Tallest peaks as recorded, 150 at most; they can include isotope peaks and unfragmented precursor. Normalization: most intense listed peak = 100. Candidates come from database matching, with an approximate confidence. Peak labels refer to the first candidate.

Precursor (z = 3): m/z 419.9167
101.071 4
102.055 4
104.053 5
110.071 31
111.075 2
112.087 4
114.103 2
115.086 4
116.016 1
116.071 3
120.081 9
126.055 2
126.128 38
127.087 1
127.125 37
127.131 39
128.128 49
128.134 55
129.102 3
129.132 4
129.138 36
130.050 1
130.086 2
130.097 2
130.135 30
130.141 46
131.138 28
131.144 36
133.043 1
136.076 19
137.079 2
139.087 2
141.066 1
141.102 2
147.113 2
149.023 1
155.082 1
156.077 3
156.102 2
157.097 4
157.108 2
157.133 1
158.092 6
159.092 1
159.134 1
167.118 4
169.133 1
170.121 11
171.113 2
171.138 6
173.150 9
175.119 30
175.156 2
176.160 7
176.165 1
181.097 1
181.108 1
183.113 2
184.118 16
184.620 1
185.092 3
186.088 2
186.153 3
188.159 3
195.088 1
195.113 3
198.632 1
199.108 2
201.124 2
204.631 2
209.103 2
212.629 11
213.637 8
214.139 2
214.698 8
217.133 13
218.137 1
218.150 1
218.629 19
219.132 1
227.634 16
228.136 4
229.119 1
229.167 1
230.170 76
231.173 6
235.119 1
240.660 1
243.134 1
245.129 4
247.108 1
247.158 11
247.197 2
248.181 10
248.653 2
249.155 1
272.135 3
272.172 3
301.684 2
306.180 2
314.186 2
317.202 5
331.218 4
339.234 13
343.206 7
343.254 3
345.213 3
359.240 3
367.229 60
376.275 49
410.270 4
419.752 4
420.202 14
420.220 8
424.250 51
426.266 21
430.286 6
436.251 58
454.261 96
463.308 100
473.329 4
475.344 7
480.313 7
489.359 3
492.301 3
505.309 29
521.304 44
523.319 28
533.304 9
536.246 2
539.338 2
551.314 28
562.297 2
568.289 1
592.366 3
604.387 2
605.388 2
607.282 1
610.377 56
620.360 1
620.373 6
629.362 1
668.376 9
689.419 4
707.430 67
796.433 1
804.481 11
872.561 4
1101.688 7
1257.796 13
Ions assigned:
* 376.275 = y1
* 463.308 = y2
* 610.377 = y3
* 707.430 = y4
* 804.481 = y5
* 367.229 = b1
* 184.118 = b1²⁺
* 454.261 = b2
* 227.634 = b2²⁺
* 551.314 = b3
* 592.366 = y3-H2O
* 689.419 = y4-H2O
* 345.213 = y4-H2O²⁺
* 436.251 = b2-H2O
* 218.629 = b2-H2O²⁺
* 533.304 = b3-H2O
* 339.234 = a1
* 426.266 = a2
* 523.319 = a3
* 157.097 = internal SP-CO
* 167.118 = internal PP-CO
* 185.092 = internal SP
* 195.113 = internal PP
* 217.133 = internal PF-CO
* 245.129 = internal PF
* 110.071 = imm(H)
* 120.081 = imm(F)
* 230.170 = tag ion
* 126.128 = reporter
* 127.125 = reporter
* 127.131 = reporter
* 128.128 = reporter
* 128.134 = reporter
* 129.132 = reporter
* 129.138 = reporter
* 130.135 = reporter
* 130.141 = reporter
* 131.138 = reporter
* 131.144 = reporter
* 111.075 = imm(H)+i
* 184.620 = b1²⁺+i
* 218.137 = internal PF-CO+i
* 219.132 = b2-H2O²⁺+i
* 228.136 = b2²⁺+i
* 231.173 = tag ion+i
Rank 1: (tmt)-HSPPFSK(tmt)
Conf.: 99%
Formula: C53[13C]8H94N12[15N]2O14
Theoretical neutral mass: 1256.7283 Da
Mass error: -0.0 ppm
Share of listed intensity explained: 70%
Backbone bonds with an ion: 6 of 6
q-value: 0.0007
Measured neutral mass: 1256.728 Da
Residues whose order the peaks leave open: none

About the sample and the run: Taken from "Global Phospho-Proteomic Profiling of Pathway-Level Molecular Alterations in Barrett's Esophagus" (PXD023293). Biological source: Homo sapiens. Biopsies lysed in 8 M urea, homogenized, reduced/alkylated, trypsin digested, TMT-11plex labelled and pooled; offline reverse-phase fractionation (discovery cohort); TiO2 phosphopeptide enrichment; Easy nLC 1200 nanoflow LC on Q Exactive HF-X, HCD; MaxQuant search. Sample details: material: esophageal biopsy; multiplexed: Barrett's esophagus, paired adjacent normal and non-Barrett's control biopsies. Cleaved with trypsin. What were the spectra measured on? Q Exactive HF-X. These are deconvoluted peaks, so an ion of higher charge, the precursor included, can appear at its 1+ m/z.